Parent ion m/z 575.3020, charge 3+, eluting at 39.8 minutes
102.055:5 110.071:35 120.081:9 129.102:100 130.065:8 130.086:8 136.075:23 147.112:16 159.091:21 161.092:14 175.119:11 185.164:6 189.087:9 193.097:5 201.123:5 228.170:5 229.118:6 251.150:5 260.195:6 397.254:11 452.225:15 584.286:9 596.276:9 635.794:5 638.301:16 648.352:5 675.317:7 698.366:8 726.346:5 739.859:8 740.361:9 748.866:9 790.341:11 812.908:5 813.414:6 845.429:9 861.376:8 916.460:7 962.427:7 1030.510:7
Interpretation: VKETVHNAFWDHLK, probability 99%
Formula: C80H118N22O21
Monoisotopic mass: 1722.8842 Da
Precursor error: -0.0 ppm
Observed mass: 1722.884 Da
What each peak is:
102.055 5 Imm-E
110.071 35 Imm-H
120.081 9 Imm-F
129.102 100 y1-H2O
130.065 8 ?
130.086 8 y1-NH3
136.075 23 ?
147.112 16 y1
159.091 21 Imm-W
161.092 14 ?
175.119 11 ?
185.164 6 ?
189.087 9 ?
193.097 5 ?
201.123 5 ?
228.170 5 b2
229.118 6 ?
251.150 5 ?
260.195 6 y2
397.254 11 y3
452.225 15 int(TVHN)
584.286 9 y9++
596.276 9 ?
635.794 5 ?
638.301 16 ?
648.352 5 ?
675.317 7 ?
698.366 8 y5
726.346 5 ?
739.859 8 y12-H2O++
740.361 9 y12-H2O++ M+1
748.866 9 y12++
790.341 11 ?
812.908 5 y13++
813.414 6 y13++ M+1
845.429 9 y6
861.376 8 ?
916.460 7 y7
962.427 7 ?
1030.510 7 y8

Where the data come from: The sample derives from Homo sapiens. Experimental condition: material: ejaculated spermatozoa. The peptides result from digestion with trypsin. Fragmentation was done with HCD.